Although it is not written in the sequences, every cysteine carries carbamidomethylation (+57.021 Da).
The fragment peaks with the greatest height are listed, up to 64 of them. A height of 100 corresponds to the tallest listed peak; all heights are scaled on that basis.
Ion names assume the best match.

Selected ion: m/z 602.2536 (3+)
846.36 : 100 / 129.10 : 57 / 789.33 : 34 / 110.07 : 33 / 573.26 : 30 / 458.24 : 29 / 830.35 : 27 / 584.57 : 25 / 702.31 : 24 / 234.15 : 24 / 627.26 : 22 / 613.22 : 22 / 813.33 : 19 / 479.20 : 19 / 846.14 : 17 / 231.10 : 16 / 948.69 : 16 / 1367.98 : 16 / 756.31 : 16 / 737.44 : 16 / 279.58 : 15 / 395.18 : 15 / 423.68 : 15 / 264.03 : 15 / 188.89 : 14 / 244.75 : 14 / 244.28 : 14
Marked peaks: 846.36 -> y8 | 129.10 -> y1-H2O | 789.33 -> y7 | 110.07 -> Imm-H | 573.26 -> y5 | 458.24 -> y4 | 702.31 -> y6 | 234.15 -> y2 | 627.26 -> b5-H2O | 813.33 -> b7-H2O | 479.20 -> y9-NH3++ | 231.10 -> a2 | 756.31 -> b6-H2O | 395.18 -> y7++ | 423.68 -> y8++
Candidates:
  EEKEEEGQGSEDSHSK, highly likely, 90%
Mods: none
Chemical formula: C70H109N21O35
Precursor error: -0.3 ppm
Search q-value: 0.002
Protein: Cupin type-1 domain-containing protein (GLYMA_10G246500, A0A0R0HYM3)
Residues whose order the peaks leave open: E1-Q8, S13-H14, S15-K16

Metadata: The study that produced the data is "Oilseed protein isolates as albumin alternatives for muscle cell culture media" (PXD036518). Sample details: organism: Glycine max; material: soybean protein isolate; extract: alkaline extraction, acid precipitation, soluble at pH 7.2, ultrafiltration 3 kDa. Protease used: trypsin. Measured on Orbitrap Exploris 480 (HCD).